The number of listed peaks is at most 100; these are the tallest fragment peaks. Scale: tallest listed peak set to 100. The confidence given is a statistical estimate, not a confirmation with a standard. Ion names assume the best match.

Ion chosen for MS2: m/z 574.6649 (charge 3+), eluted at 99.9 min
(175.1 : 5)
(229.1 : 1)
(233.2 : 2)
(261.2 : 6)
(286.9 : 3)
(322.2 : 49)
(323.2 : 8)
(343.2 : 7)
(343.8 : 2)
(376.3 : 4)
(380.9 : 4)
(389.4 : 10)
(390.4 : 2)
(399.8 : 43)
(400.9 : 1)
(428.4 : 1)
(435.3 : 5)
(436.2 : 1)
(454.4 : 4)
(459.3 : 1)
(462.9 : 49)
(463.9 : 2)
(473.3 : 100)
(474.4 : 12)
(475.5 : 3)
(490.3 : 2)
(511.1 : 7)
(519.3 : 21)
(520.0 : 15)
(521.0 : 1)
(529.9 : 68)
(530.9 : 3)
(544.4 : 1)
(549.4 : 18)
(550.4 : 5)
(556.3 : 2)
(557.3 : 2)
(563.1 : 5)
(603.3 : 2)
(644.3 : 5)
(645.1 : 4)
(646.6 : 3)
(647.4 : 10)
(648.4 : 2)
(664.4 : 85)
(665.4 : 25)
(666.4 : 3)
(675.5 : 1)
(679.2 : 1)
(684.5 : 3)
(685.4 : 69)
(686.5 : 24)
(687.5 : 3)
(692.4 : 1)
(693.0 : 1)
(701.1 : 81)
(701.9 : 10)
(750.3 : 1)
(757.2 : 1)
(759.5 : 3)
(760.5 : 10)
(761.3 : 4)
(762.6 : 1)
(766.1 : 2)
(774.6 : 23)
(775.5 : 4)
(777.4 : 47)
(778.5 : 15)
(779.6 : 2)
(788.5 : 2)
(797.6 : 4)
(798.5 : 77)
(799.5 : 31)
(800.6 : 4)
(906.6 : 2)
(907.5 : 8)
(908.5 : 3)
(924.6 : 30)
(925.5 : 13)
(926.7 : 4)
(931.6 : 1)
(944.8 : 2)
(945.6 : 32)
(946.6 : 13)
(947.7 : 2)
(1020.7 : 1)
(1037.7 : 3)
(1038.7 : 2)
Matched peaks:
175.1  y1
322.2  y2
435.3  y3
549.4  y4
664.4  y5
777.4  y6
389.4  y6++
924.6  y7
462.9  y7++
1037.7  y8
519.3  y8++
685.4  b4
798.5  b5
399.8  b5++
945.6  b6
529.9  b7++
701.1  b10++
774.6  b11++
647.4  y5-NH3
760.5  y6-NH3
907.5  y7-NH3
473.3  b6++ or b2
436.2  y3 isotope
550.4  y4 isotope
648.4  y5-NH3 isotope
665.4  y5 isotope
686.5  b4 isotope
761.3  y6-NH3 isotope
778.5  y6 isotope
799.5  b5 isotope
908.5  y7-NH3 isotope
925.5  y7 isotope
946.6  b6 isotope
1038.7  y8 isotope
Assignment: [TMT6plex]-QDVLLFIDNIFR
Confidence: 99%
Mods: a TMT 6/10/11-plex tag on the N-terminus | Chemical formula: C78[13C]4H129N18[15N]O21 | Calculated mass: 1720.9715 Da | Error: +0.8 ppm | Intensity explained: 85% | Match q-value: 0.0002 | From protein: ATP synthase subunit beta (atpD, Q31KS4) | Residues: 256-267 | Neutral mass: 1720.973 Da | Order not fixed by the main ion series: Q1-L4

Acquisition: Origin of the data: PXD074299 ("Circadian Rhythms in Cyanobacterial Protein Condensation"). Organism of origin: Synechococcus elongatus PCC 7942 = FACHB-805. The proteins had been digested by trypsin. Fragment spectra were generated by CID and measured on Orbitrap Fusion Lumos. Expect fragment mass errors of up to 0.5 m/z.